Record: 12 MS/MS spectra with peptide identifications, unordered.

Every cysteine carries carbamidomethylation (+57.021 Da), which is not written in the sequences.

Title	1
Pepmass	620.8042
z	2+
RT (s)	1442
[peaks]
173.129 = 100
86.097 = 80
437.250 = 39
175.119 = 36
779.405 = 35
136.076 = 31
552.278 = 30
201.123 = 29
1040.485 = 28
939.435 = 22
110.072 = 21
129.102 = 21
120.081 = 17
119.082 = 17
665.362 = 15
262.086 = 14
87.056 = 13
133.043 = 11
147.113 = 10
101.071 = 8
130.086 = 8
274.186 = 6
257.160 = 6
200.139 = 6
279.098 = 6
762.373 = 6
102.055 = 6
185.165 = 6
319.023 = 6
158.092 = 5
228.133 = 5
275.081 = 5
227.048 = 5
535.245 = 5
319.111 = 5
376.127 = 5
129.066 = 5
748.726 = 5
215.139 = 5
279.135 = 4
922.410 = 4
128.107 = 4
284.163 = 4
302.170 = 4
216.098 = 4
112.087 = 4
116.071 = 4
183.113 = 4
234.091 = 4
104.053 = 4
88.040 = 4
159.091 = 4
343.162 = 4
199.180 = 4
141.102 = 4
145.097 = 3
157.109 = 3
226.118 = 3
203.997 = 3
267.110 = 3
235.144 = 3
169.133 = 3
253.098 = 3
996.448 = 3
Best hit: SLTCNIDYVR (prob. 0.99)
Mods: only the fixed ones
Calculated mass: 1239.5918 Da
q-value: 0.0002
Protein: Phenylalanine--tRNA ligase beta subunit (PF3D7_1104000, Q8IIW2)
Species: Plasmodium falciparum
What each peak is: 86.097 imm. L/I, 87.056 imm. N, 88.040 imm. D, 112.087 imm. R-NH3, 133.043 imm. C(cam), 136.076 imm. Y, 157.109 y(1)-H2O, 158.092 y(1)-NH3, 173.129 a(2), 175.119 y(1), 183.113 b(2)-H2O, 200.139 internal NI-CO, 201.123 b(2), 215.139 internal LT, 228.133 internal NI, 234.091 internal TC-CO, 257.160 y(2)-NH3, 262.086 internal TC, 274.186 y(2), 275.081 internal CN, 279.098 internal DY, 284.163 b(3)-H2O, 302.170 b(3), 343.162 internal NID, 376.127 internal TCN, 437.250 y(3), 535.245 y(4)-NH3, 552.278 y(4), 665.362 y(5), 762.373 y(6)-NH3, 779.405 y(6), 922.410 y(7)-NH3, 939.435 y(7), 1040.485 y(8)

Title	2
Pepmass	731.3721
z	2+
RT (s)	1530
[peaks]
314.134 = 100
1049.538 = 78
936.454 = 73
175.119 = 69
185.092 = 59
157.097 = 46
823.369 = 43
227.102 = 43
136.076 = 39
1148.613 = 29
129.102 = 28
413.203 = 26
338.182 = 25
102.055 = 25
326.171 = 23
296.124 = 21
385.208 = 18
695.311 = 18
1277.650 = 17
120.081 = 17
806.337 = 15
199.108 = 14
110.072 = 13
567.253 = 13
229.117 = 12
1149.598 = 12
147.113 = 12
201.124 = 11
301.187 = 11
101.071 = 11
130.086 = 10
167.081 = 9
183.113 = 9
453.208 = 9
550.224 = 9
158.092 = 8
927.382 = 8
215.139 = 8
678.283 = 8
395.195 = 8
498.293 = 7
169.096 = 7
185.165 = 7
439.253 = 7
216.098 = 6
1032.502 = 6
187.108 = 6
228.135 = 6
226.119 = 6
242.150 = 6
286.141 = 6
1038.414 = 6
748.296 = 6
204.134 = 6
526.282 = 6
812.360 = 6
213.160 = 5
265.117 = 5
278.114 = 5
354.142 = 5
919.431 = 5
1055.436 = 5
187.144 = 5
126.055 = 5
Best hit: SPEVLLQQNYDR (prob. 0.99)
Mods: none
Calculated mass: 1460.7260 Da
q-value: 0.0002
Protein: Serine/threonine protein kinase (PF3D7_1443000, Q8IL41)
Species: Plasmodium falciparum
What each peak is: 101.071 imm. Q, 102.055 imm. E, 136.076 imm. Y, 157.097 a(2), 158.092 y(1)-NH3, 167.081 b(2)-H2O, 175.119 y(1), 185.092 b(2), 185.165 internal VL-CO, 199.108 internal PE-CO, 201.124 internal EV-CO, 213.160 internal VL, 227.102 internal PE, 229.117 internal EV, 242.150 internal LQ, 278.114 internal NY, 286.141 a(3), 296.124 b(3)-H2O, 314.134 b(3), 326.171 internal PEV, 385.208 a(4), 395.195 b(4)-H2O, 413.203 b(4), 439.253 internal PEVL, 453.208 y(3), 498.293 a(5), 526.282 b(5), 550.224 y(4)-NH3, 567.253 y(4), 678.283 y(5)-NH3, 695.311 y(5), 806.337 y(6)-NH3, 823.369 y(6), 919.431 y(7)-NH3, 936.454 y(7), 1032.502 y(8)-NH3, 1049.538 y(8), 1148.613 y(9), 1277.650 y(10)

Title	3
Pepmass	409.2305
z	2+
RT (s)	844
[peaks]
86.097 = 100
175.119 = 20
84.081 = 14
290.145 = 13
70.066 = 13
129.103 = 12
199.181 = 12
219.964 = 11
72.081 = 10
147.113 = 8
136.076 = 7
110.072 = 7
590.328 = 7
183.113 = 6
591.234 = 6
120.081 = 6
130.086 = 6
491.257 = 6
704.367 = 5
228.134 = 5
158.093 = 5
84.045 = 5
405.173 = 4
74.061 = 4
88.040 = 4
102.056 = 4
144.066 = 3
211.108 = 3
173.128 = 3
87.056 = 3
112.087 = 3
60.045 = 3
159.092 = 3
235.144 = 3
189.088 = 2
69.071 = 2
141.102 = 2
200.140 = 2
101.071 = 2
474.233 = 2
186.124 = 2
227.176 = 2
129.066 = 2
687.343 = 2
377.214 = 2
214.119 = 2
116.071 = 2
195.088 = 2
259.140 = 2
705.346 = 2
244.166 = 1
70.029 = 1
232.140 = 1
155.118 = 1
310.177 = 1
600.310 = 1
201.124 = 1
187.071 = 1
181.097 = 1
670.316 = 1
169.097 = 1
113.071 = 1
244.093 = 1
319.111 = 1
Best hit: LNVNTTR (prob. 0.99)
Mods: none
Calculated mass: 816.4454 Da
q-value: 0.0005
Protein: Protein phosphatase PPM11, putative (PF3D7_1208900, Q8I5V9)
Species: Plasmodium falciparum
What each peak is: 72.081 imm. V, 74.061 imm. T, 86.097 imm. L/I, 87.056 imm. N, 112.087 imm. R-NH3, 158.093 y(1)-NH3, 175.119 y(1), 186.124 internal NV-CO, 200.140 a(2), 211.108 b(2)-NH3, 214.119 internal NV, 228.134 b(2), 259.140 y(2)-NH3, 310.177 b(3)-NH3, 377.214 y(3), 474.233 y(4)-NH3, 491.257 y(4), 590.328 y(5), 687.343 y(6)-NH3, 704.367 y(6)

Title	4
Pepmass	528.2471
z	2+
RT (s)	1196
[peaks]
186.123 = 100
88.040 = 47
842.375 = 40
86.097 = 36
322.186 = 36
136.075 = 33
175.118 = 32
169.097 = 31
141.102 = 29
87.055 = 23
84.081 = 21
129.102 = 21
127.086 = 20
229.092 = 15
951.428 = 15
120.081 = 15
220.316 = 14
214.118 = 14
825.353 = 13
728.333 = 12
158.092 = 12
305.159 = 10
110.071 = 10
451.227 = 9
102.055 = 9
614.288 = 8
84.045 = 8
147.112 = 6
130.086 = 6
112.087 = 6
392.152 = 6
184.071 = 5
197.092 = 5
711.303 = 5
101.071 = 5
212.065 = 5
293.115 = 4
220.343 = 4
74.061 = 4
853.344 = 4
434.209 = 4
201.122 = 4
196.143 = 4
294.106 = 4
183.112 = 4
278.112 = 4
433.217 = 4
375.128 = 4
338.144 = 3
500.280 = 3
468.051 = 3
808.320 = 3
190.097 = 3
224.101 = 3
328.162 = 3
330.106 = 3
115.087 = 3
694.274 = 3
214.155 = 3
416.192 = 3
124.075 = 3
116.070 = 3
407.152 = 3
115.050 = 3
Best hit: NVNNYEFR (prob. 0.99)
Mods: none
Calculated mass: 1054.4832 Da
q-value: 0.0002
Protein: DNA-directed RNA polymerase II subunit RPB3, putative (PF3D7_0923000, Q8I2S6)
Species: Plasmodium falciparum
What each peak is: 84.045 imm. E-H2O, 87.055 a(1), 102.055 imm. E, 112.087 imm. R-NH3, 120.081 imm. F, 136.075 imm. Y, 158.092 y(1)-NH3, 175.118 y(1), 186.123 a(2), 197.092 b(2)-NH3, 214.118 b(2), 229.092 internal NN, 278.112 internal NY, 305.159 y(2)-NH3, 322.186 y(2), 328.162 b(3), 392.152 internal NNY, 407.152 internal NYE, 433.217 y(3)-H2O, 451.227 y(3), 614.288 y(4), 711.303 y(5)-NH3, 728.333 y(5), 825.353 y(6)-NH3, 842.375 y(6)

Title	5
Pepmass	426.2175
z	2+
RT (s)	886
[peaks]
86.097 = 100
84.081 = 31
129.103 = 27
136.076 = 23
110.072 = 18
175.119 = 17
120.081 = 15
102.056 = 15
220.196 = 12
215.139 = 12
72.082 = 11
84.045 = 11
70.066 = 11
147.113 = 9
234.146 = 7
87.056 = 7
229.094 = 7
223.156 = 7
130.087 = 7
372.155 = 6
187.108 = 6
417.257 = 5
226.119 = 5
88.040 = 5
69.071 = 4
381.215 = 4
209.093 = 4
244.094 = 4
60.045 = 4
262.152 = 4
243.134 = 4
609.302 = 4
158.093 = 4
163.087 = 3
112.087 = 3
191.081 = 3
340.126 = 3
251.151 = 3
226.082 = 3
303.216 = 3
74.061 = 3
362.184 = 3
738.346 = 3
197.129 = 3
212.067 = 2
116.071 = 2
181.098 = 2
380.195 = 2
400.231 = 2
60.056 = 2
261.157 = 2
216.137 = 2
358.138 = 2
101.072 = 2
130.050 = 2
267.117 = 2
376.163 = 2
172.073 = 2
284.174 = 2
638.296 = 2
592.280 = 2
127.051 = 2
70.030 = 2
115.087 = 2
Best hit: LENNFSK (prob. 0.98)
Mods: none
Calculated mass: 850.4185 Da
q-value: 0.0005
What each peak is: 60.045 imm. S, 84.045 imm. E-H2O, 84.081 imm. K-NH3, 86.097 imm. L/I, 87.056 imm. N, 102.056 imm. E, 120.081 imm. F, 129.103 y(1)-H2O, 130.087 y(1)-NH3, 147.113 y(1), 215.139 a(2), 216.137 y(2)-H2O, 234.146 y(2), 243.134 b(2), 340.126 internal ENN-H2O, 358.138 internal ENN, 376.163 internal NNF, 381.215 y(3), 592.280 y(5)-NH3, 609.302 y(5), 738.346 y(6)

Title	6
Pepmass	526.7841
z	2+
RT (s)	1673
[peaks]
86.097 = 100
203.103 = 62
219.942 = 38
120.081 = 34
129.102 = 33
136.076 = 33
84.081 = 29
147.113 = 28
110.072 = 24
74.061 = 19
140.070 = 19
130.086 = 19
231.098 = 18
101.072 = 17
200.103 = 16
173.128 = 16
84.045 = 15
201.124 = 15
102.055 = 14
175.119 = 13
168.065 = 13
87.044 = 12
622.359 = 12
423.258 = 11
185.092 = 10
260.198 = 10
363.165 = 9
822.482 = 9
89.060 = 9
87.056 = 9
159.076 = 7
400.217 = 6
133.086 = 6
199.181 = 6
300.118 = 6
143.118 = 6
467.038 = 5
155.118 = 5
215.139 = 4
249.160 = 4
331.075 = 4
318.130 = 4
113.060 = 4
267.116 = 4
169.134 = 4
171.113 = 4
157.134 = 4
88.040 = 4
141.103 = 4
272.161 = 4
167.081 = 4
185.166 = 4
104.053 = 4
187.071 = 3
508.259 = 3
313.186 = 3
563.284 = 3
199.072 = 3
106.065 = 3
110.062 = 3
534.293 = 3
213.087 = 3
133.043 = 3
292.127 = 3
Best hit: TESLAQYLK (prob. 0.99)
Mods: none
Calculated mass: 1051.5550 Da
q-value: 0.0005
Protein: Uncharacterized protein (PF3D7_0706500, C0H4L6)
Species: Plasmodium falciparum
What each peak is: 74.061 a(1), 84.045 imm. E-H2O, 84.081 imm. K-NH3, 86.097 imm. L/I, 101.072 imm. Q, 102.055 imm. E, 129.102 y(1)-H2O, 130.086 y(1)-NH3, 136.076 imm. Y, 147.113 y(1), 173.128 internal SL-CO, 200.103 internal AQ, 201.124 internal SL, 203.103 a(2), 213.087 b(2)-H2O, 231.098 b(2), 260.198 y(2), 272.161 internal SLA, 300.118 b(3)-H2O, 313.186 internal LAQ, 318.130 b(3), 363.165 internal AQY, 400.217 internal SLAQ, 423.258 y(3), 534.293 y(4)-NH3, 622.359 y(5), 822.482 y(7)

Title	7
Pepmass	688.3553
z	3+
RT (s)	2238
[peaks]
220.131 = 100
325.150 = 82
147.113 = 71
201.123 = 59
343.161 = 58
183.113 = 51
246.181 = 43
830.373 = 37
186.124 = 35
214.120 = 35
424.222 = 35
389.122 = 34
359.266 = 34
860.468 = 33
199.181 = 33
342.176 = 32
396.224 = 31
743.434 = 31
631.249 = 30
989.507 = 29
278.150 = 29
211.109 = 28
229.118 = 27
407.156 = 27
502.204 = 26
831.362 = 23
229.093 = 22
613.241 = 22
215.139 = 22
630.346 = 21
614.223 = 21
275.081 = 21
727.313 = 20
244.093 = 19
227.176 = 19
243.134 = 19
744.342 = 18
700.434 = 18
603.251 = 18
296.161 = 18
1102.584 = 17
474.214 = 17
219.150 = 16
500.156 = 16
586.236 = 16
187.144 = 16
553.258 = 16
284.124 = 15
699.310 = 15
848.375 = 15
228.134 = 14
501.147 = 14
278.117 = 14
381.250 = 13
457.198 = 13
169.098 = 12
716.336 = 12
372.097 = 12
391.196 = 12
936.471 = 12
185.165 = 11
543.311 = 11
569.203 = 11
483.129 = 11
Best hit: EVNVENYLLECNNIIVK (prob. 0.99)
Mods: only the fixed ones
Calculated mass: 2062.0405 Da
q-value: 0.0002
Protein: Hydroxymethyldihydropterin pyrophosphokinase-dihydropteroate synthase (PF3D7_0810800, Q8IAU3)
Species: Plasmodium falciparum
What each peak is: 147.113 y(1), 201.123 a(2), 211.109 b(2)-H2O, 229.118 b(2), 246.181 y(2), 325.150 b(3)-H2O, 342.176 internal NNI, 343.161 b(3), 359.266 y(3), 389.122 internal CNN, 391.196 internal NYL, 407.156 internal ENY, 424.222 b(4)-H2O, 502.204 internal CNNI, 553.258 b(5)-H2O, 700.434 y(6), 830.373 b(7)-H2O, 848.375 b(7), 860.468 y(7), 989.507 y(8), 1102.584 y(9)

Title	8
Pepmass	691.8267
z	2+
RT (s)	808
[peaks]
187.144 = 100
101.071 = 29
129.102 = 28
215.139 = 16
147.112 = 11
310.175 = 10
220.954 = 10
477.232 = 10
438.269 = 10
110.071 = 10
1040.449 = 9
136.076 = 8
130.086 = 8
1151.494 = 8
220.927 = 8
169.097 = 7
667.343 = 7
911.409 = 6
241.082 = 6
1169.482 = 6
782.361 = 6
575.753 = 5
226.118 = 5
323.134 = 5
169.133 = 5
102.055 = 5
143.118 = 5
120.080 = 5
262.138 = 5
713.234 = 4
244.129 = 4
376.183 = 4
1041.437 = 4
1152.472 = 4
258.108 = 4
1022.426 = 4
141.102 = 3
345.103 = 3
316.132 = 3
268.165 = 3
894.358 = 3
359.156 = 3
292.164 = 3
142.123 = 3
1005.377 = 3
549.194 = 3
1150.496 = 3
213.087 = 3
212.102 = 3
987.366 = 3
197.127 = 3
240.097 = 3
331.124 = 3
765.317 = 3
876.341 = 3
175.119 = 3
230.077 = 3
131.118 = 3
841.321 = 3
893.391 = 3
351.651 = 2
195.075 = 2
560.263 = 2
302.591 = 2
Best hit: TLQEEDNDKYK (prob. 0.99)
Mods: none
Calculated mass: 1381.6361 Da
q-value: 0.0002
Protein: 60S ribosomal protein L5, putative (PF3D7_1424100, Q8ILL3)
Species: Plasmodium falciparum
What each peak is: 101.071 imm. Q, 102.055 imm. E, 129.102 y(1)-H2O, 130.086 y(1)-NH3, 136.076 imm. Y, 147.112 y(1), 187.144 a(2), 197.127 b(2)-H2O, 215.139 b(2), 230.077 internal DN, 240.097 internal QE-H2O, 244.129 internal DK, 258.108 internal QE, 292.164 y(2)-H2O, 310.175 y(2), 345.103 internal DND, 438.269 y(3), 575.753 y(9)-H2O^2+, 667.343 y(5), 782.361 y(6), 893.391 y(7)-H2O, 911.409 y(7), 1040.449 y(8), 1150.496 y(9)-H2O

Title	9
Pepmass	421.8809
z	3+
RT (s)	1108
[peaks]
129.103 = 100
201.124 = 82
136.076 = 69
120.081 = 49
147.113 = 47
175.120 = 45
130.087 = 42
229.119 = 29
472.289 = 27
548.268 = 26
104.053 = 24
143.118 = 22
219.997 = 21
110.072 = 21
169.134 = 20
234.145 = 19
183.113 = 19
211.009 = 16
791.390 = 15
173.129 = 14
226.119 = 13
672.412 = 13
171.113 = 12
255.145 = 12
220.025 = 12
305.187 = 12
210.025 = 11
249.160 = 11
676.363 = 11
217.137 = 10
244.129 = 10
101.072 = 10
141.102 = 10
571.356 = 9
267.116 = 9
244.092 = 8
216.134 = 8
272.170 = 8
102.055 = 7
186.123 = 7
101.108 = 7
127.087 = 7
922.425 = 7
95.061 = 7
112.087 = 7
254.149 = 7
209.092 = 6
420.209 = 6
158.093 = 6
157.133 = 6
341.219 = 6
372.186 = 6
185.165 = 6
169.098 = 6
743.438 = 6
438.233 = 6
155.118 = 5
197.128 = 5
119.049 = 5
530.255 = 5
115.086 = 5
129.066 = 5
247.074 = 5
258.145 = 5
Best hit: IDLMDKGADASK (prob. 0.99)
Mods: none
Calculated mass: 1262.6177 Da
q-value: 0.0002
Protein: Dynamin-like protein (PF3D7_1145400, Q8IHR4)
Species: Plasmodium falciparum
What each peak is: 101.108 imm. K, 104.053 imm. M, 129.103 y(1)-H2O, 130.087 y(1)-NH3, 147.113 y(1), 201.124 a(2), 216.134 y(2)-H2O, 229.119 b(2), 234.145 y(2), 244.092 internal GAD, 372.186 internal DKGA, 420.209 y(4), 530.255 y(6)-H2O, 548.268 y(6), 676.363 y(7), 791.390 y(8), 922.425 y(9)

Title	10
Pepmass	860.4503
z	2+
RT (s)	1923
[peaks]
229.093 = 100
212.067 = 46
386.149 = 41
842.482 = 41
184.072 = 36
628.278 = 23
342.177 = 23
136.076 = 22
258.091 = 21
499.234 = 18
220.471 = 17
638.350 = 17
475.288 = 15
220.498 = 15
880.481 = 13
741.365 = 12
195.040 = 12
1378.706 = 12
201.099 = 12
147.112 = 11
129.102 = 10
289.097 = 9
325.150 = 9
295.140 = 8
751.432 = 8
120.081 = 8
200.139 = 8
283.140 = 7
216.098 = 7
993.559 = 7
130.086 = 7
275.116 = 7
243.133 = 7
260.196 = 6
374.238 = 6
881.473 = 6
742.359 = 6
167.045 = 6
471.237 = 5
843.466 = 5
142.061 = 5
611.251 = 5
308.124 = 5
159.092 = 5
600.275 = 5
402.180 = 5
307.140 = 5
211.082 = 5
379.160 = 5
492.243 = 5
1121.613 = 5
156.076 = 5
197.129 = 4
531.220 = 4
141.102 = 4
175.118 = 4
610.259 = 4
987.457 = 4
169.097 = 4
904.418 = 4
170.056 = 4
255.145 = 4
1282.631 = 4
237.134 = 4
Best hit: NNLPCQIEIYTNIK (prob. 0.90)
Mods: only the fixed ones
Calculated mass: 1718.8662 Da
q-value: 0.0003
Protein: Fumarate hydratase (PF3D7_0927300, Q8I2N6)
Species: Plasmodium falciparum
What each peak is: 129.102 y(1)-H2O, 130.086 y(1)-NH3, 136.076 imm. Y, 147.112 y(1), 201.099 a(2), 211.082 b(2)-H2O, 212.067 b(2)-NH3, 216.098 internal TN, 229.093 b(2), 243.133 internal IE, 258.091 internal PC, 260.196 y(2), 289.097 internal CQ, 325.150 b(3)-NH3, 342.177 b(3), 374.238 y(3), 379.160 internal YTN, 386.149 internal PCQ, 402.180 internal CQI, 475.288 y(4), 492.243 internal IYTN, 499.234 internal LPCQ, 531.220 internal CQIE, 628.278 internal PCQIE, 638.350 y(5), 751.432 y(6), 880.481 y(7), 993.559 y(8), 1121.613 y(9), 1378.706 y(11)

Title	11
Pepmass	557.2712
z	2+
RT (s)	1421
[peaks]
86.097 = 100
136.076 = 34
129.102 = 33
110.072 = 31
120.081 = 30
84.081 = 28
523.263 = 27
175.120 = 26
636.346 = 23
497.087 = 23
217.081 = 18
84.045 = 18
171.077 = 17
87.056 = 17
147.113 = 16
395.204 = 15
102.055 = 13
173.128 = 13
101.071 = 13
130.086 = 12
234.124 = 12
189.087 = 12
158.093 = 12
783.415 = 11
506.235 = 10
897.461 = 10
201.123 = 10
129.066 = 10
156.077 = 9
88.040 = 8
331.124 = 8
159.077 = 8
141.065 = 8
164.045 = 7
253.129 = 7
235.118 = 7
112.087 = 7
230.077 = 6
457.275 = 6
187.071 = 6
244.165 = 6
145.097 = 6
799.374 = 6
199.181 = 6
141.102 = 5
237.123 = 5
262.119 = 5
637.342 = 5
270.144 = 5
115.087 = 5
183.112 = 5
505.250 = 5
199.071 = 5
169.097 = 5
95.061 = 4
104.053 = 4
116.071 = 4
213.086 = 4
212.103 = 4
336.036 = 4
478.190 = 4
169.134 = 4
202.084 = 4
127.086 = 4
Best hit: TDNFIQGYR (prob. 0.99)
Mods: none
Calculated mass: 1112.5251 Da
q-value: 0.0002
Protein: ER membrane protein complex subunit 1 (PF3D7_0811200, Q8IAU7)
Species: Plasmodium falciparum
What each peak is: 84.045 imm. Q-NH3, 86.097 imm. L/I, 87.056 imm. N, 88.040 imm. D, 101.071 imm. Q, 112.087 imm. R-NH3, 120.081 imm. F, 136.076 imm. Y, 158.093 y(1)-NH3, 175.120 y(1), 189.087 a(2), 199.071 b(2)-H2O, 202.084 internal DN-CO, 217.081 b(2), 230.077 internal DN, 234.124 internal NF-CO, 262.119 internal NF, 331.124 b(3), 395.204 y(3), 478.190 b(4), 505.250 y(4)-H2O, 506.235 y(4)-NH3, 523.263 y(4), 636.346 y(5), 783.415 y(6), 897.461 y(7)

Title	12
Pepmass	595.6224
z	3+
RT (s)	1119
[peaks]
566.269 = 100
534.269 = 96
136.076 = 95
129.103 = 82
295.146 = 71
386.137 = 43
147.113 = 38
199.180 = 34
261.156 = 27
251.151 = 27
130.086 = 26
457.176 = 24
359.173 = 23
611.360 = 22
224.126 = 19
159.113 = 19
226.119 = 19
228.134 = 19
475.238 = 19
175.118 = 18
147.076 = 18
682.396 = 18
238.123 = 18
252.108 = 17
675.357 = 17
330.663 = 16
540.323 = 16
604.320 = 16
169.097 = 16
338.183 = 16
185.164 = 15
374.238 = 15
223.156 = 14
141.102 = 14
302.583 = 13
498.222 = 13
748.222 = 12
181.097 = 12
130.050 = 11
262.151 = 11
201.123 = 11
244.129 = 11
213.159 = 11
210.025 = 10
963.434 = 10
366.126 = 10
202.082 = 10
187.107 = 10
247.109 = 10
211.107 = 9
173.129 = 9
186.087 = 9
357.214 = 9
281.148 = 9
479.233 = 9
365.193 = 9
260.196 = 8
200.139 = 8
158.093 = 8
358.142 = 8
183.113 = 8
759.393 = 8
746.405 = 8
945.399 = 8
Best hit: HLSHNAGYDSTDILNK (prob. 0.99)
Mods: none
Calculated mass: 1783.8489 Da
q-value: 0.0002
Protein: T-complex protein 1 subunit eta (MAL3P3.6, O77323)
Species: Plasmodium falciparum
What each peak is: 129.103 y(1)-H2O, 130.086 y(1)-NH3, 136.076 imm. Y, 147.113 y(1), 223.156 a(2), 238.123 b(4)^2+, 244.129 y(2)-NH3, 251.151 b(2), 261.156 y(2), 295.146 b(5)^2+, 330.663 b(6)^2+, 338.183 b(3), 357.214 y(3)-NH3, 359.173 b(7)^2+, 374.238 y(3), 475.238 b(4), 498.222 b(9)^2+

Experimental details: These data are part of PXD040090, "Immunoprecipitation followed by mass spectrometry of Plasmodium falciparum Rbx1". The sample derives from Plasmodium falciparum 3D7. Interaction partners of the Plasmodium falciparum RING-box protein Rbx1 were identified by Myc-Trap immunoprecipitation from parasites episomally expressing myc-tagged PfRbx1. Wild type D10 parasites processed the same way served as the control, with three experiments each. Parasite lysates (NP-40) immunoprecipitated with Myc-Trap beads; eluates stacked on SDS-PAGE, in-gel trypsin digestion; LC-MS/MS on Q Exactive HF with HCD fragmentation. Experimental condition: genotype: episomal PfRbx1-myc expression; treatment: Myc-Trap immunoprecipitation; extract: anti-Myc immunoprecipitate eluate. The digestion used trypsin. Instrument = Q Exactive HF; fragmentation = HCD.